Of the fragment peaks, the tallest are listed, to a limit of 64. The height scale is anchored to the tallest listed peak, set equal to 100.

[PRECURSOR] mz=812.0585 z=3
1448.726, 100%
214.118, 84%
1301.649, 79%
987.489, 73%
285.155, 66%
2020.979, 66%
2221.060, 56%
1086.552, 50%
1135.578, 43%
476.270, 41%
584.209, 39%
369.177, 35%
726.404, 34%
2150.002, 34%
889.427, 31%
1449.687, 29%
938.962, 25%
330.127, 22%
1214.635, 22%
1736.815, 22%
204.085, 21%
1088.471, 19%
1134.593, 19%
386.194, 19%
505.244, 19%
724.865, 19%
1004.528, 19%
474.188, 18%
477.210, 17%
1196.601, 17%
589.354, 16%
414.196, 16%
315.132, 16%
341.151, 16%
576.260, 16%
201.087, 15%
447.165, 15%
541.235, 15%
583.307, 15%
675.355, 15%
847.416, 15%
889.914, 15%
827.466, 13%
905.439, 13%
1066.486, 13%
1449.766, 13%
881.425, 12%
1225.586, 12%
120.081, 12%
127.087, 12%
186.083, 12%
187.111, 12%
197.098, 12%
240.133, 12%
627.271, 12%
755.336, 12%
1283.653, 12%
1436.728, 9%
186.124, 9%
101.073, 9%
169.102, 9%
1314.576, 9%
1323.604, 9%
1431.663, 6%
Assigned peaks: 476.27 y4, 589.35 y5, 726.40 y6, 827.47 y7, 987.49 y8, 1086.55 y9, 1214.64 y10, 1301.65 y11, 1448.73 y12, 724.87 y12(2+), 889.43 y15(2+), 938.96 y16(2+), 2020.98 y18, 2150.00 y19, 2221.06 y20, 214.12 b2, 285.16 b3, 414.20 b4, 1196.60 y10-H2O, 1283.65 y11-H2O, 1066.49 y19-H2O(2+), 541.24 b6-NH3, 755.34 b8-NH3, 186.12 a2, 201.09 int. AE, 315.13 int. NAE, 330.13 int. VDD, 120.08 imm(F)
Suggested sequence: VNAEGSVDDVFSQVC(cam)THLDTLK
Match probability: 99%
Other contenders: none in contention
PTMs: carbamidomethylation on C15
Formula: C103H164N28O38S
Precursor error: +2.2 ppm
Intensity explained: 62%
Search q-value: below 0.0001
Neutral mass: 2433.154 Da

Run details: Origin (species): Sus scrofa domesticus. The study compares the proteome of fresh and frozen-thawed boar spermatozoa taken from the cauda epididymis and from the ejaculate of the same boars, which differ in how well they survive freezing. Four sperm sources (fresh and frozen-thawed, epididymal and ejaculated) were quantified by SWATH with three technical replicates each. The peptides result from digestion with trypsin. The mass spectrometer used for acquisition was TripleTOF 5600.